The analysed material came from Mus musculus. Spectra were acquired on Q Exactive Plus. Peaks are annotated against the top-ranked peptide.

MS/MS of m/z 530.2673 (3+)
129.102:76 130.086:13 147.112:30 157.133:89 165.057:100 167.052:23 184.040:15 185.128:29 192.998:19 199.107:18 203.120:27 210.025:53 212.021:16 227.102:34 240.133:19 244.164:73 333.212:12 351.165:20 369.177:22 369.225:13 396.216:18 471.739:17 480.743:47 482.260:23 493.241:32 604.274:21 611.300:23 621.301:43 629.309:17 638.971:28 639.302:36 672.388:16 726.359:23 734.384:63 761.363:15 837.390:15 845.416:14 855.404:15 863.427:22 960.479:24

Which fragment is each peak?
y1 +K = 147.112 | y3 +SV = 333.212 | y4 +C[+57.0215] = 493.241 | y5 +Q = 621.301 | y6 +L = 734.384 | y7 +E = 863.427 | y8 +P = 960.479 | y8^2 = 480.743 | b5 = 629.309 | b6 +P = 726.359 | b7 +E = 855.404 | y1-18 = 129.102 | y1-17 = 130.086 | y5-17 = 604.274 | y7-18 = 845.416 | y8-18^2 = 471.739 | b2-18 = 240.133 | b3-18 = 369.177 | b4-18 = 482.260 | b5-18 = 611.300 | b7-18 = 837.390 | internal EP-28 = 199.107 | internal EP = 227.102

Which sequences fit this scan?
EKELEPELQC[+57.0215]SVK
Estimated probability: 99%

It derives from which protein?
LINE-1 type transposase domain-containing protein 1 (L1td1, Q587J6), residues 229 to 241.

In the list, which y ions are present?
y1, y3, y4, y5, y6, y7 and y8.

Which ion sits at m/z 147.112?
The peak at m/z 147.112 is the ion y1, which here means the last residue (K), charge 1+.

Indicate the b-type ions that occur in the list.
b5, b6 and b7.